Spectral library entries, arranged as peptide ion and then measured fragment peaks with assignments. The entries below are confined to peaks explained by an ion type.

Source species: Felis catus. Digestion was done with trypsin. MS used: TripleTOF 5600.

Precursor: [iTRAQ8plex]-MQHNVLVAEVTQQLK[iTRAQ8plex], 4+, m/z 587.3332
110.073 25 immonium H
451.313 100 y1
564.302 12 b2
564.396 23 y2
701.378 16 b3
815.411 50 b4
886.479 14 a5
914.481 55 b5
1027.564 41 b6
1126.621 33 b7
P(correct): 0.99

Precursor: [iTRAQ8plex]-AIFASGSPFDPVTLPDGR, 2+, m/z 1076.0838
175.120 3 y1
232.140 17 y2
348.250 3 a1
376.248 29 b1
444.224 10 y4
461.332 3 a2
489.328 12 b2
557.300 3 y5
636.395 9 b3
707.443 11 b4
794.479 5 b5
854.472 100 y8
938.534 8 b7
1213.609 8 y11
1297.691 17 b10
1357.692 3 y13
1444.710 3 y14
P(correct): 0.99

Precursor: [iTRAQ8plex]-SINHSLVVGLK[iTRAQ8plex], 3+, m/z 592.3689
110.071 68 immonium H
305.209 25 intact tag
451.313 63 y1
505.336 19 b2
528.313 18 b7++
564.393 12 y2
619.371 100 b3
720.488 40 y4
756.420 27 b4
825.448 76 b5-H2O
843.458 65 b5
938.539 48 b6-H2O
956.563 16 b6
P(correct): 0.99

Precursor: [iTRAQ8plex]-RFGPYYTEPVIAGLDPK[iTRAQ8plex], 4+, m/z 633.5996
136.076 28 immonium Y
169.133 24 int PV-CO
185.128 11 int IA
197.129 15 int PV
451.314 61 y1
461.308 9 b1
463.256 14 b5++
548.369 100 y2
648.365 9 b3-NH3
650.836 17 b8-H2O++
908.485 9 b5-NH3
925.500 26 y14-NH3++
1088.578 25 b6
1171.604 37 b7-H2O
1189.615 24 b7
1290.672 17 a8
1318.670 62 b8
1415.716 34 b9
P(correct): 0.90